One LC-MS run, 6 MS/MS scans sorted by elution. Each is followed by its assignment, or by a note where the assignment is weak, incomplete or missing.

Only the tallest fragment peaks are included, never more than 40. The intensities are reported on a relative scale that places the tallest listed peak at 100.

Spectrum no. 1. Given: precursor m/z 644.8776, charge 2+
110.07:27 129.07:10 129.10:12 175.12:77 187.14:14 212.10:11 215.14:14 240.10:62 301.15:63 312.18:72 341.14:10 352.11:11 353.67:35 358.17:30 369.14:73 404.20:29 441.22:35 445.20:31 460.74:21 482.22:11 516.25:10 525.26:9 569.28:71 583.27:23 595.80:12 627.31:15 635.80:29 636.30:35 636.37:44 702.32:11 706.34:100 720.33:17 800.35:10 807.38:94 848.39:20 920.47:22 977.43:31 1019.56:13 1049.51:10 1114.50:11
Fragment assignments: y(1) = 175.12, y(8) = 1019.56, prec-NH3++ = 636.37
Suggested sequence: IRNTKYPIQR - tentative

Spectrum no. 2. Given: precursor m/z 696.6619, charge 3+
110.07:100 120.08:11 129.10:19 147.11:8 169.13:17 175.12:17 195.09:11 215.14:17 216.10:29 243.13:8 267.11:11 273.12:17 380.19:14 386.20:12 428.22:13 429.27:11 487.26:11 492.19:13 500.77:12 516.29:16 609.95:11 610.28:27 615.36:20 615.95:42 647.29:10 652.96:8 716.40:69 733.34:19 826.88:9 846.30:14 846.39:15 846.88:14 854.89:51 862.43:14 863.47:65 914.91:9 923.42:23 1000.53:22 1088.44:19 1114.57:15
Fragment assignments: y(1) = 175.12, y(4) = 516.29, y(5) = 615.36, y(6) = 716.40, y(7) = 863.47, y(8) = 1000.53, y(8)++ = 500.77, y(9) = 1114.57, y(14)++ = 854.89, y(15)++ = 923.42, y(15)+++ = 615.95, b(2) = 243.13, b(3) = 380.19, b(9) = 1088.44, y(15)-NH3++ = 914.91, a(2) = 215.14, internal HG = 195.09, internal EH = 267.11, imm H = 110.07, imm F = 120.08
Suggested sequence: IEHGYENMNHFTVNLNR - firm
PTMs: none
Calculated mass: 2086.9643 Da
Mass error: -0.2 ppm

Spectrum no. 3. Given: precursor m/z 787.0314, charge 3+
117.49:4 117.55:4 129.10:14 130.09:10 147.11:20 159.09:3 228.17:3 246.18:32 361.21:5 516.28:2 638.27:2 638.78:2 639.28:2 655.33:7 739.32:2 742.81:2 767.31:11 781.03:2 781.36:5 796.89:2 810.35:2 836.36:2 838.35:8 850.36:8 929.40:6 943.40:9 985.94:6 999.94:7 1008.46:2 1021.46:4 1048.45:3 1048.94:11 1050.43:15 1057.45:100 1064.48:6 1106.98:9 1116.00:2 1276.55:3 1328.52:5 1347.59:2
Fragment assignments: y(1) = 147.11, y(2) = 246.18, y(3) = 361.21, y(8)++ = 516.28, y(10)++ = 655.33, y(13)++ = 796.89, b(5) = 638.27, b(6) = 767.31, b(7) = 838.35, b(9) = 1050.43, b(11) = 1328.52, b(12)++ = 742.81, b(14)++ = 850.36, b(15)++ = 943.40, b(16)++ = 999.94, b(17)++ = 1057.45, b(18)++ = 1106.98, y(1)-H2O = 129.10, y(1)-NH3 = 130.09, y(2)-H2O = 228.17, b(17)-H2O++ = 1048.45, b(17)-NH3++ = 1048.94, a(6) = 739.32, a(7) = 810.35, prec-H2O+++ = 781.03, prec-NH3+++ = 781.36, imm W = 159.09
Suggested sequence: RYTC(+57.02)GEAPDYDRSQWLDVK - firm
PTMs: carbamidomethylation on C4
Calculated mass: 2358.0699 Da
Mass error: +1.0 ppm

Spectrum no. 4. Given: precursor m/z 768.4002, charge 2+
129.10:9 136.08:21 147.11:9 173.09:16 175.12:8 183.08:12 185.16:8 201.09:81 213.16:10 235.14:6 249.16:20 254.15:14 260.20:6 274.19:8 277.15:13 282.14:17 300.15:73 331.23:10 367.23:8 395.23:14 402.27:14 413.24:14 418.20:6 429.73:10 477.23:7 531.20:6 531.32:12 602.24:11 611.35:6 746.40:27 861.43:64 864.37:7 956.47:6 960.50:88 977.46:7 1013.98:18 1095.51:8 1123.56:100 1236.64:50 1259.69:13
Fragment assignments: y(1) = 147.11, y(2) = 260.20, y(3) = 331.23, y(4) = 402.27, y(7) = 746.40, y(8) = 861.43, y(9) = 960.50, y(10) = 1123.56, y(11) = 1236.64, b(2) = 201.09, b(3) = 300.15, b(4) = 413.24, y(1)-H2O = 129.10, b(2)-H2O = 183.08, b(3)-H2O = 282.14, b(4)-H2O = 395.23, a(2) = 173.09, internal VL-CO = 185.16, internal VL = 213.16, internal LY-CO = 249.16, internal LY = 277.15, imm Y = 136.08
Suggested sequence: EAVLYVDSQEAALK - firm
PTMs: none
Calculated mass: 1534.7879 Da
Mass error: -1.3 ppm

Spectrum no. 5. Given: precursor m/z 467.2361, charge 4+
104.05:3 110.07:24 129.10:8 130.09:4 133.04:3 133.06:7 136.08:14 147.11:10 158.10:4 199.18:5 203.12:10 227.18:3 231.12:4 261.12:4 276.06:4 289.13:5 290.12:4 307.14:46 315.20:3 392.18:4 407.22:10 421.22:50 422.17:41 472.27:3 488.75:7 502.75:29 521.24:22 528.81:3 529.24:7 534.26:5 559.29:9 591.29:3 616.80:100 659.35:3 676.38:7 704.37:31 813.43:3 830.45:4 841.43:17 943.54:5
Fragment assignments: y(1) = 147.11, y(2) = 307.14, y(3) = 422.17, y(4) = 521.24, y(4)++ = 261.12, b(4) = 534.26, b(5) = 591.29, b(6) = 704.37, b(7) = 841.43, b(7)++ = 421.22, b(8)++ = 502.75, b(9)++ = 559.29, b(10)++ = 616.80, y(1)-H2O = 129.10, y(1)-NH3 = 130.09, y(2)-H2O = 289.13, y(2)-NH3 = 290.12, a(6) = 676.38, internal DC(+57.02) = 276.06, internal YLD = 392.18, internal HYLD = 529.24, imm H = 110.07, imm C(cam) = 133.04, imm Y = 136.08
Suggested sequence: VRYDGIHYLDIVDC(+57.02)K - firm
PTMs: carbamidomethylation on C14
Calculated mass: 1864.9142 Da
Mass error: +0.6 ppm

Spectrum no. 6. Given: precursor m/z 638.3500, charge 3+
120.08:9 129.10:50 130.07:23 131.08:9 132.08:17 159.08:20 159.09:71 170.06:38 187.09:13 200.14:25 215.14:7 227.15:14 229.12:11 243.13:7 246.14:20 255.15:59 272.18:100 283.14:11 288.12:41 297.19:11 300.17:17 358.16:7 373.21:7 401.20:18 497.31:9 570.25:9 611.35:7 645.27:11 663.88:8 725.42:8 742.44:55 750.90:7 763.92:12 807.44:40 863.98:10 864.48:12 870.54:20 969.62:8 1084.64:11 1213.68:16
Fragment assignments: y(2) = 246.14, y(7) = 742.44, y(8) = 870.54, y(10) = 1084.64, y(11) = 1213.68, y(12)++ = 663.88, y(14)++ = 763.92, y(15)++ = 807.44, y(16)++ = 863.98, b(2) = 300.17, y(2)-NH3 = 229.12, y(7)-NH3 = 725.42, a(2) = 272.18, internal SA-CO = 131.08, internal SA = 159.08, internal EI-CO = 215.14, internal EI = 243.13, internal SAE = 288.12, internal KPA = 297.19, internal IED = 358.16, internal LSAE = 401.20, internal PAKTV = 497.31, internal PAKTVN = 611.35, imm W = 159.09, y(16)++ isotope = 864.48
Suggested sequence: WLSAEIEDVKPAKTVNI - firm
PTMs: none
Calculated mass: 1912.0306 Da
Mass error: -1.3 ppm

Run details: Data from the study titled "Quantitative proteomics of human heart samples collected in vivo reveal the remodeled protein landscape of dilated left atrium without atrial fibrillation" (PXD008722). The biological source of the sample is Homo sapiens. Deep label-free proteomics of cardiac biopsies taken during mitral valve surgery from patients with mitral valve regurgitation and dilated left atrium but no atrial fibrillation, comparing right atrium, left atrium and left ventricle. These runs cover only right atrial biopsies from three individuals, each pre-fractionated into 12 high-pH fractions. Recorded for this sample: material: right atrium biopsy; clinical group: mitral valve regurgitation; fraction: 8. The protease used was trypsin. Run on Q Exactive, fragmented with HCD.